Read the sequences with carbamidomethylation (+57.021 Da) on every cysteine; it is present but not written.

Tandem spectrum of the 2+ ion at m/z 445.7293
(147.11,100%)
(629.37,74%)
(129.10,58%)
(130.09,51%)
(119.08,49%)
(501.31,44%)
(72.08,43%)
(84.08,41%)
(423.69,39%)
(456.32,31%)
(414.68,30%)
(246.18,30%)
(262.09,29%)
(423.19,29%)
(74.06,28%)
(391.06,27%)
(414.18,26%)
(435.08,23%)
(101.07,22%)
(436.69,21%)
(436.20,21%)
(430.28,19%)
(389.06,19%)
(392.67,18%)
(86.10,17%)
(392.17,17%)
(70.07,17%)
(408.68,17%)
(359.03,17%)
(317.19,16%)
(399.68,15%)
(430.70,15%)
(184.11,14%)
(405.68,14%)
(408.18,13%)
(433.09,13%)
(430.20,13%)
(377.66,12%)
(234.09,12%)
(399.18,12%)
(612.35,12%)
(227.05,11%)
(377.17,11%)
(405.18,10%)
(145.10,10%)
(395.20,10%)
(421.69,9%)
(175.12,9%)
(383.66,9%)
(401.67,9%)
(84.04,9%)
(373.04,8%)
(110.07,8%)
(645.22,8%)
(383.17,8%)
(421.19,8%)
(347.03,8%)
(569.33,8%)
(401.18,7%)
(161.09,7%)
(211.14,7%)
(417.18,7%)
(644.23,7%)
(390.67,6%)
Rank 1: TCQALAAR (very strong)
Formula: C35H63N13O12S
Calculated mass: 889.4440 Da
Precursor mass error: +0.1 ppm
Share of listed intensity explained: 23%
Bond coverage: 6 of 7
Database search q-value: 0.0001
Source protein: tRNA (adenine(58)-N(1))-methyltransferase catalytic subunit TRMT61A (TRMT61A, Q96FX7)
Position in protein: 216-223
Organism: Homo sapiens
Measured neutral mass: 889.444 Da
Fragment annotation: 74.06 = a_1, 84.04 = imm Q-NH3, 86.10 = imm L/I, 101.07 = imm Q, 175.12 = y_1, 234.09 = a_2, 262.09 = b_2, 317.19 = y_3, 395.20 = y_7(2+), 430.28 = y_4, 501.31 = y_5, 612.35 = y_6-NH3, 629.37 = y_6

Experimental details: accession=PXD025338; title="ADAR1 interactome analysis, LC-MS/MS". Species: Homo sapiens. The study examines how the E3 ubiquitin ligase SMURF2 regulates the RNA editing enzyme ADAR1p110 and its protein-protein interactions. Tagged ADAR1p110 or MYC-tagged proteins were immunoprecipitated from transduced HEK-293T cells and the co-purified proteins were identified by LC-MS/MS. Conditions of this sample: strain: HEK-293T; material: cells. The peptides result from digestion with trypsin. Data were collected with HCD fragmentation on Q Exactive.